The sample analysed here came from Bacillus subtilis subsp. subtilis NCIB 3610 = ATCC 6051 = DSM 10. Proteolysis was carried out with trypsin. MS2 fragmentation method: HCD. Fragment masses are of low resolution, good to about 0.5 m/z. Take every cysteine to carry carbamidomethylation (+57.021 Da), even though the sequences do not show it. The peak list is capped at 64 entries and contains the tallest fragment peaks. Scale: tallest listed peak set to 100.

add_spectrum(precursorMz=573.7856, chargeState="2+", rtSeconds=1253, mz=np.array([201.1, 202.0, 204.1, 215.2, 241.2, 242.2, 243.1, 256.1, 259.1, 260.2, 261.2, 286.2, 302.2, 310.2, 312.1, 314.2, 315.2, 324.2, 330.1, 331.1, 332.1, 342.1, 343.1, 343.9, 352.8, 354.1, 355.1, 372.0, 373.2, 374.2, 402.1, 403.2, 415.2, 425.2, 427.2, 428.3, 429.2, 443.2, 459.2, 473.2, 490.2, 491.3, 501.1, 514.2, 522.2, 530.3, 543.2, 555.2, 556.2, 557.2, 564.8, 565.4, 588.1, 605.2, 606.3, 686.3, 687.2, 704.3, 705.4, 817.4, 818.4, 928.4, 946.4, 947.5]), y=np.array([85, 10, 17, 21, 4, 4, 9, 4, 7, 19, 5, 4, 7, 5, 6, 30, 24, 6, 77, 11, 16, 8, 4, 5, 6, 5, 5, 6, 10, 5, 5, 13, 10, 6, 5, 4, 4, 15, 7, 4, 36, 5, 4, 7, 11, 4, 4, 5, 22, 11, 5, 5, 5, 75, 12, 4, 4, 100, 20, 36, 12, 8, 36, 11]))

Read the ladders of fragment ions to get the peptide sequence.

A precursor at m/z 573.7856 with charge 2+ means a neutral mass of 1145.557 Da.

y series, C-terminal residue first, counted from water plus a proton (19.018):
y2 204.1: +185.1 = perhaps A + N, or G + K/Q (order unknown)
y3 332.1: +128.0 = K/Q
y4 403.2: +71.1 = A
y5 490.2: +87.0 = S
y6 605.2: +115.0 = D
y7 704.3: +99.1 = V
y8 817.4: +113.1 = L/I
y9 946.4: +129.0 = E
From the last y ion to the intact peptide (MH+): 200.2 = perhaps A + E, or L/I + S, or T + V (order unknown)

b ions in order from the N-terminus, measured from a proton (1.007):
b2 201.1: +200.1 = perhaps A + E, or L/I + S, or T + V (order unknown)
b3 330.1: +129.0 = E
b4 443.2: +113.1 = L/I

From these steps alone: {200.1}ELVDSA(K/Q){185.1}. Read L as L or I.

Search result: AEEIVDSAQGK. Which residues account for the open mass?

The gap of 200.1 is AE, calculated 200.080.
The gap of 185.1 is GK, calculated 185.116.
Its calculated mass is 1145.556 Da, and the precursor gives 1145.557.

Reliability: 99%
Matched peaks:
b2 201.1
y2 204.1
a3 302.2
b3-18 312.1
y3-18 314.2
b3 330.1
y3 332.1
y4 403.2
a4 415.2
b4-18 425.2
b4 443.2
y5-17 473.2
y5 490.2
y5 iso1 491.3
prec-18(2+) 564.8
y6-17 588.1
y6 605.2
y6 iso1 606.3
y7-18 686.3
y7 704.3
y7 iso1 705.4
y8 817.4
y8 iso1 818.4
y9-18 928.4
y9 946.4
y9 iso1 947.5